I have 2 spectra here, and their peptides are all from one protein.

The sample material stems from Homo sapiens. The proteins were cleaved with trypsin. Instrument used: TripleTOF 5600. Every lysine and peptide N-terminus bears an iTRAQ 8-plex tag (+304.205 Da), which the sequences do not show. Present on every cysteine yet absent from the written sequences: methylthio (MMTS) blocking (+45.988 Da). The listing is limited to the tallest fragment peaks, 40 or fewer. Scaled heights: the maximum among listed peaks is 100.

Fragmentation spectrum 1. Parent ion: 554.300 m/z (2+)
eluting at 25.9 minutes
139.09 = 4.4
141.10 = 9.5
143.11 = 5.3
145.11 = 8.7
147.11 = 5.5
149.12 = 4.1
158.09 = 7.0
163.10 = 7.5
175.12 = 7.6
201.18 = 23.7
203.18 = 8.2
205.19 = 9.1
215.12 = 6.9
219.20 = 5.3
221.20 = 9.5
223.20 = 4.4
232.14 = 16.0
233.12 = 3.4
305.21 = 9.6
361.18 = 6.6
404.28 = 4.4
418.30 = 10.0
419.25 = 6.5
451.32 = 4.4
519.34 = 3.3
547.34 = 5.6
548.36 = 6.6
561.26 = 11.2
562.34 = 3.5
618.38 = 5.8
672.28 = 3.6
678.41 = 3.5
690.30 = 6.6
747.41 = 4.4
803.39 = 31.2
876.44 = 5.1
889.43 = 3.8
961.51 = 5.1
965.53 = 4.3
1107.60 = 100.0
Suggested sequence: LEAEEGR
Conf.: 0.99
Other candidates: n/a
Fragment assignments:
158.09,y1-NH3+
175.12,y1+
215.12,y2-NH3+
232.14,y2+
305.21,tag ion
361.18,y3+
418.30,b1+
519.34,a2+
547.34,b2+
561.26,y5+
618.38,b3+
672.28,y6-H2O+
690.30,y6+
747.41,b4+
1107.60,p+

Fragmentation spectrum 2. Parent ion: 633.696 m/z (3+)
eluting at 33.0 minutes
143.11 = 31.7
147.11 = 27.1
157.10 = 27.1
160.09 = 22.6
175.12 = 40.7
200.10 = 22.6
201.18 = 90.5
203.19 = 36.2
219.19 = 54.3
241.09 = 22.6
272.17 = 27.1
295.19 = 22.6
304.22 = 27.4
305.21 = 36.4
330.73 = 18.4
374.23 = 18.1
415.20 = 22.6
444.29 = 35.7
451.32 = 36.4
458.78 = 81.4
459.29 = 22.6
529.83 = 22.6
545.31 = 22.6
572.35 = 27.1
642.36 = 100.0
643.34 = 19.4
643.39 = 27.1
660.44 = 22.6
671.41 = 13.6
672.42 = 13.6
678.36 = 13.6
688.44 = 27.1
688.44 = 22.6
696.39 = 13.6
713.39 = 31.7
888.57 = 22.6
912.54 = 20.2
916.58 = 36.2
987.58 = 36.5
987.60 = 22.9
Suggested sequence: RQVVEAAQAPIQER
Conf.: 0.98
Other candidates: n/a
Fragment assignments:
175.12,y1+
295.19,b2++
415.20,y3-NH3+
458.78,b5++
545.31,y4+
572.35,b2-NH3+
642.36,y5+
660.44,a3+
671.41,b3-NH3+
688.44,b3+
713.39,y6+
987.58,b6+

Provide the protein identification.
Ladinin-1 (LAD1, O00515).

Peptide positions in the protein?
RQVVEAAQAPIQER (99-112), LEAEEGR (113-119).

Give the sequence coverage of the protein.
Sequence coverage: 21/517 residues, 4%.